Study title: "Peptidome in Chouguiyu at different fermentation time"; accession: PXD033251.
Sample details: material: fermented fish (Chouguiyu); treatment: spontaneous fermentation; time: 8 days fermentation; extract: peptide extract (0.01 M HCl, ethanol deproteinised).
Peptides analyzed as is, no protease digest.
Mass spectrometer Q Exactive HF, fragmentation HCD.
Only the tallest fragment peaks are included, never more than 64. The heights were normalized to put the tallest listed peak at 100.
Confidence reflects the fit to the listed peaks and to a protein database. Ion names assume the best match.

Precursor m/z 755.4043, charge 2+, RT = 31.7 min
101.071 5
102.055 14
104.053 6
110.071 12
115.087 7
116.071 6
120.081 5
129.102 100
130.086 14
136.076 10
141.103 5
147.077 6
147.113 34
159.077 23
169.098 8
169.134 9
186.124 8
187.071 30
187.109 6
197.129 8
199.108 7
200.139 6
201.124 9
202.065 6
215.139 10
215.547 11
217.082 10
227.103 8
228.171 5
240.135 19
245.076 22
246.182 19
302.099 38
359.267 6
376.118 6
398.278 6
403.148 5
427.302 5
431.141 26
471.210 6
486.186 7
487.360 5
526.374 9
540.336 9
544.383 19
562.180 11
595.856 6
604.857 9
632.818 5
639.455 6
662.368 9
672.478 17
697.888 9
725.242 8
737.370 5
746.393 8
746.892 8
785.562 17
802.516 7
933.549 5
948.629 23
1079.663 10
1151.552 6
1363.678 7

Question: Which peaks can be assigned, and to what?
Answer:
* 102.055 = Imm-E
* 104.053 = Imm-M
* 129.102 = y1-H2O
* 130.086 = y1-NH3
* 136.076 = Imm-Y
* 147.113 = y1
* 159.077 = a2
* 186.124 = internal KG
* 187.071 = b2
* 217.082 = internal DE-CO
* 228.171 = y2-H2O
* 245.076 = internal DE
* 246.182 = y2
* 302.099 = b3
* 359.267 = y3
* 376.118 = internal DEM
* 398.278 = internal GKLV
* 403.148 = a4
* 427.302 = internal LKGK
* 431.141 = b4
* 487.360 = y4
* 540.336 = y9²⁺
* 544.383 = y5
* 562.180 = b5
* 595.856 = y10-H2O²⁺
* 604.857 = y10²⁺
* 632.818 = b11²⁺
* 662.368 = y11²⁺
* 672.478 = y6
* 697.888 = y12²⁺
* 725.242 = b6
* 746.393 = parent-H2O²⁺
* 746.892 = parent-NH3²⁺
* 785.562 = y7
* 948.629 = y8
* 1079.663 = y9
* 1151.552 = b10
* 1363.678 = b12

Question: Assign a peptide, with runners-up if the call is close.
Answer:
  DADEMYLKGKLVK	99%

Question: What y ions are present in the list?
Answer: y1, y2, y3, y4, y5, y6, y7, y8, y9, y10, y11 and y12.

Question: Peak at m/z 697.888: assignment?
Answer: m/z 697.888 is y12²⁺: the last 12 residues (ADEMYLKGKLVK), charge 2+.